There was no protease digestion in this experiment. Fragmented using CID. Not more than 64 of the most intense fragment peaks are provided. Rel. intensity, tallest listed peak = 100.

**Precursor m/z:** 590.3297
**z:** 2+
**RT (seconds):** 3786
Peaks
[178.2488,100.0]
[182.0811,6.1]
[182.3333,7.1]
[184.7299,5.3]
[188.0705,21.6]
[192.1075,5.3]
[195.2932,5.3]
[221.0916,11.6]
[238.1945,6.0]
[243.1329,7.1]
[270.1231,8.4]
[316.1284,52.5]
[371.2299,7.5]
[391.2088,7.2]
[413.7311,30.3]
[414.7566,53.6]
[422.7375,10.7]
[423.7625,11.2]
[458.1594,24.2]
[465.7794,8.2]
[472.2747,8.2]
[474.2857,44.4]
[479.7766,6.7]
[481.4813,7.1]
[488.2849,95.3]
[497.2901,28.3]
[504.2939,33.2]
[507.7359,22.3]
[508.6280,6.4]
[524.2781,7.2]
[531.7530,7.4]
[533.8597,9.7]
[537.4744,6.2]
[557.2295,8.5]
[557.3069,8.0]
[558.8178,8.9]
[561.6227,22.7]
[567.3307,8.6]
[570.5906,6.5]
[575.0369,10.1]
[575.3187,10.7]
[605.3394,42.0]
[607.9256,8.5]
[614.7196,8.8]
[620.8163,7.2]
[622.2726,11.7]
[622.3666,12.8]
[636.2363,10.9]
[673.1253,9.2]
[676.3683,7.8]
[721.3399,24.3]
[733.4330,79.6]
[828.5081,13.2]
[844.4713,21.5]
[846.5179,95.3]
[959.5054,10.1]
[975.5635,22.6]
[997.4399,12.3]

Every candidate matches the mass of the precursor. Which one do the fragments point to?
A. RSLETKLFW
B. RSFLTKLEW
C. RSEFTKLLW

RSFLTKLEW, option B. Matched b and y fragment ions: 4 for A, 10 for B and 2 for C.

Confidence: 99%
Annotated peaks: y4 575.3187 | y5 +T 676.3683 | b3 +RSF 391.2088 | b4 +L 504.2939 | b5 +T 605.3394 | b6 +K 733.4330 | b7 +L 846.5179 | b7++ 423.7625 | b8 +E 975.5635 | b8++ 488.2849 | y2-H2O 316.1284 | y4-H2O 557.3069 | b7-H2O 828.5081 | b7-H2O++ 414.7566 | b8-NH3++ 479.7766 | internal-LE 243.1329 | internal-KLE 371.2299 | internal-TKLE 472.2747